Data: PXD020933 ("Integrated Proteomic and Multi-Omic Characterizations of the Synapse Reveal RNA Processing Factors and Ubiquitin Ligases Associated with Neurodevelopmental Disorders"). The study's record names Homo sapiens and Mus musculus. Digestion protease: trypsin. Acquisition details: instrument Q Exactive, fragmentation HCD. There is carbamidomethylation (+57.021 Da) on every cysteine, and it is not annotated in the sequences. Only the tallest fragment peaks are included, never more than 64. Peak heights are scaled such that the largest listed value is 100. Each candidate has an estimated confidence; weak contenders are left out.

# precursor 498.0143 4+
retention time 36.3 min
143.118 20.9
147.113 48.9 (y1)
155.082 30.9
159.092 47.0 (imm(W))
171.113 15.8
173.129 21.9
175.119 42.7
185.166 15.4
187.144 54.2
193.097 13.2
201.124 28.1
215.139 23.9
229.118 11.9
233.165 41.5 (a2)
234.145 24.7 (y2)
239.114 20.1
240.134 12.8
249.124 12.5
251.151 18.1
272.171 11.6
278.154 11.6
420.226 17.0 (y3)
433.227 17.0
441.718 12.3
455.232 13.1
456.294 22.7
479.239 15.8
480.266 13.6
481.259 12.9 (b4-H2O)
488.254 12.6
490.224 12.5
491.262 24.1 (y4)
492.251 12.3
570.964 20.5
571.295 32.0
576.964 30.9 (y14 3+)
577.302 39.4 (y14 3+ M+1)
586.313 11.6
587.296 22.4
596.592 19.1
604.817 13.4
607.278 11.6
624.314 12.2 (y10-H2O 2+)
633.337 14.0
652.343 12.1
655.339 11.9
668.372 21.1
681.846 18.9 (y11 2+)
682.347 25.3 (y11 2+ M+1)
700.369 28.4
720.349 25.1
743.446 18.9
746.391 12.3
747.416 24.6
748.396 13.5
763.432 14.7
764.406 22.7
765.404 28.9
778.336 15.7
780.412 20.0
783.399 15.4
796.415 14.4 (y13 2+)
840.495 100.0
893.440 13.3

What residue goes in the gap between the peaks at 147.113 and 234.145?
The residue matching the gap of 87.032 is serine (S), residue mass 87.032.

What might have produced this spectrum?
FIHTKPNRFEEVAWSK (0.99)

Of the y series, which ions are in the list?
y1, y2, y3, y4, y11, y13 and y14.

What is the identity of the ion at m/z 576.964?
Identity of m/z 576.964: y14 3+ - the last 14 residues (HTKPNRFEEVAWSK), charge 3+.

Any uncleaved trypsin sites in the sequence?
Cleavage did not occur after R8; the total is 1.

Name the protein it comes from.
Neuroligin-4, X-linked (NLGN4X, Q8N0W4, Homo sapiens), residues 546 to 561 (other genes whose proteins hold it: 1).